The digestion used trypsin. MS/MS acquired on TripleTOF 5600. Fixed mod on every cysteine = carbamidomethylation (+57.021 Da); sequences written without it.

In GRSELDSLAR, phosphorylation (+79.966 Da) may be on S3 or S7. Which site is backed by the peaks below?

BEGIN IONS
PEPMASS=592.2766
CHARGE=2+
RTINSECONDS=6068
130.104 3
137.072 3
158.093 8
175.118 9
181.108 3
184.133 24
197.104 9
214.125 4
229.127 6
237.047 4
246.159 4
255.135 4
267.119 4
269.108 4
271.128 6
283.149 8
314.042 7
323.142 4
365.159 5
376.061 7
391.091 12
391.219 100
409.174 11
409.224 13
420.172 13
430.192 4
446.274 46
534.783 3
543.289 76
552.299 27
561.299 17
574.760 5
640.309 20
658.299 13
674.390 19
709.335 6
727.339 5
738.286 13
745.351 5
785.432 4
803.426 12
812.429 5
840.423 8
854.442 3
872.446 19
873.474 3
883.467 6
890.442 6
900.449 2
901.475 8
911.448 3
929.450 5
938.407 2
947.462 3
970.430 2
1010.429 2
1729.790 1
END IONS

The evidence from y4 at 446.274, y5 at 561.299 and y6 at 674.390 fits S3 and not S7. site: S3 | peptide: GRS[Phospho]ELDSLAR.

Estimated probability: 0.99
Ion assignments: y1 175.118; y2 246.159; y4 446.274; y5 561.299; y6 674.390; y7 803.426; y8 970.430; b6 738.286; b8 938.407; y1-NH3 158.093; y2-NH3 229.127; y7-H2O 785.432; y8-H3PO4 872.446; b2-NH3 197.104; b3-H3PO4 283.149; b6-H3PO4 640.309; b7-H3PO4 727.339; b8-H3PO4 840.423; b9-H3PO4 911.448; precursor-H3PO4 2+ 543.289